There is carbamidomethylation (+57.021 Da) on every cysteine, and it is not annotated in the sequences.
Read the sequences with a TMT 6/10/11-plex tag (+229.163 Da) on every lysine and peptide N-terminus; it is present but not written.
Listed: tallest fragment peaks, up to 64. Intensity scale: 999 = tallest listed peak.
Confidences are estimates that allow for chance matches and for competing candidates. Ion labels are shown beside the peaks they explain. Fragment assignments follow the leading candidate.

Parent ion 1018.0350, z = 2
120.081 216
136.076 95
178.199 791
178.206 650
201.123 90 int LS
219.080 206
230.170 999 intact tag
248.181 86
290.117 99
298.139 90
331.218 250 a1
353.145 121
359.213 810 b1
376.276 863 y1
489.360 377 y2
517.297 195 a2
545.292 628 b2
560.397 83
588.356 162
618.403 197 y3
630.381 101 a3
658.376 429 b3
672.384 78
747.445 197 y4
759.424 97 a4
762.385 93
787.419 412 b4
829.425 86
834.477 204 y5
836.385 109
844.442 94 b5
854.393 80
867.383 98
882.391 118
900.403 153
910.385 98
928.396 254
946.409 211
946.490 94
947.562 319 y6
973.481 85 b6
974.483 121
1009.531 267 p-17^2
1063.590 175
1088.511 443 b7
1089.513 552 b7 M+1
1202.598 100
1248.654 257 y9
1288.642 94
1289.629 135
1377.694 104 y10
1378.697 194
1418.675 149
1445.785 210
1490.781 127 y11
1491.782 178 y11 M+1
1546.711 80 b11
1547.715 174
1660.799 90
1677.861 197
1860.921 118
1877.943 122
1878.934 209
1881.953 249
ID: EWLEGEDLSEELK
Assignment confidence: 99%
Modifications: only the fixed ones
Calculated monoisotopic mass: 2034.0563 Da
Precursor mass error: -0.4 ppm
Organism: Mus musculus
Observed mass: 2034.055 Da
Residues whose order the peaks leave open: none

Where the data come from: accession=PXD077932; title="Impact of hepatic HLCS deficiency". The sample was taken from Mus musculus. Sample details: run type: fraction series; material: liver; genotype: Hlcs floxed; time: 24 h fasted; tmt mix: eGFP-injected control and iCre-injected Hlcs liver knockout; fraction: 19. The enzyme used for digestion was trypsin. Spectra were recorded on Orbitrap Fusion Lumos using HCD fragmentation.